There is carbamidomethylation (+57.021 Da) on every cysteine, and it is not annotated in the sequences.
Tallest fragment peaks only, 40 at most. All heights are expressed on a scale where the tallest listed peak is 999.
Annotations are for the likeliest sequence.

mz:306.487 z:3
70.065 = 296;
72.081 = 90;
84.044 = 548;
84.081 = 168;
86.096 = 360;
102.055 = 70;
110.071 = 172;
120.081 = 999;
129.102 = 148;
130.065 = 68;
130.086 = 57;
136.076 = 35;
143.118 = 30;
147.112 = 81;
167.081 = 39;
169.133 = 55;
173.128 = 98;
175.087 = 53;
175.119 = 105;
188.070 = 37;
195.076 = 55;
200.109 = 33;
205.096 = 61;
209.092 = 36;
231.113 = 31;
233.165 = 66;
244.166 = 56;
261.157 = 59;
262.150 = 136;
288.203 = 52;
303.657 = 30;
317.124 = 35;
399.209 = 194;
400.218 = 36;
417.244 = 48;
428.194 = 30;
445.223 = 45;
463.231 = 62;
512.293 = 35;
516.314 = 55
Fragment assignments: y1 = 175.119, y2 = 262.150, y3 = 399.209, y3++ = 200.109, y4 = 512.293, a1 = 102.055, int FI-CO = 233.165, int FI = 261.157, E-H2O immonium = 84.044, L/I immonium = 86.096, H immonium = 110.071, F immonium = 120.081
Peptide matches:
1. EEFIHSR - 90%
Modifications: none; Molecular formula: C40H60N12O13; Calculated mass: 916.4403 Da; Share of listed intensity explained: 60%; Cleavages seen: 4 of 6; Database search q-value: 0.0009; Neutral mass: 916.439 Da; Order taken from the database: E1-F3

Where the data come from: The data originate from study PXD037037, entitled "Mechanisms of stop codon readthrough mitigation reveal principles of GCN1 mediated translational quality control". Organisms in this study: Caenorhabditis elegans and Homo sapiens. Digestion of the proteins employed trypsin. Fragmentation was carried out by HCD, with Q Exactive HF as the instrument.